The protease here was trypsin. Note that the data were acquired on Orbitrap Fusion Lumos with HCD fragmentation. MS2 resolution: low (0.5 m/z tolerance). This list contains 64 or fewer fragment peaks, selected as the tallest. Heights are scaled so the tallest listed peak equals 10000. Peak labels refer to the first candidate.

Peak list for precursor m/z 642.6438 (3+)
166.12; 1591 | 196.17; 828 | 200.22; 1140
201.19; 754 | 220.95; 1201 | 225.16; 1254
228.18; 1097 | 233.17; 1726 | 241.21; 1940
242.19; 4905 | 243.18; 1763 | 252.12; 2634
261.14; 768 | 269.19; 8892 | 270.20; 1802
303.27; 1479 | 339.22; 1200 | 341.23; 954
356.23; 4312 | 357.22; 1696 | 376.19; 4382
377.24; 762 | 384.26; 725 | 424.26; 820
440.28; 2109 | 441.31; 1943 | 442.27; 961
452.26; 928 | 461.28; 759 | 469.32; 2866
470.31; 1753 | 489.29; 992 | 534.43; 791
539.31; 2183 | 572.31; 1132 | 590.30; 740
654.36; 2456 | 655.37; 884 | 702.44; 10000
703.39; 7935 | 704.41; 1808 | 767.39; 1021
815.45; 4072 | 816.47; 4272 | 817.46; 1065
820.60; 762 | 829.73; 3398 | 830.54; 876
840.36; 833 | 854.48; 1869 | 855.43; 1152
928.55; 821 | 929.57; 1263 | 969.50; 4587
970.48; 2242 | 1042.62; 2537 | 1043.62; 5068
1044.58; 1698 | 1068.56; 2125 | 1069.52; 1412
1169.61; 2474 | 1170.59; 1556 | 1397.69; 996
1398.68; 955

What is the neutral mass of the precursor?
Computed: 1924.910 Da. Method: (m/z − 1.00728) × 3.

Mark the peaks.
303.27: y3; 440.28: y4; 539.31: y5; 654.36: y6; 767.39: y7; 384.26: y7 2+; 854.48: y8; 969.50: y9; 1068.56: y10; 1169.61: y11; 1397.69: y13; 829.73: y15 2+; 269.19: b2; 261.14: y5-H2O 2+; 820.60: y15-H2O 2+; 840.36: b7-H2O; 241.21: a2; 655.37: y6 13C; 855.43: y8 13C; 970.48: y9 13C; 1069.52: y10 13C; 1170.59: y11 13C; 1398.68: y13 13C

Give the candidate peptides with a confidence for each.
- MHPYDLTVDSLDVHAGR (99%)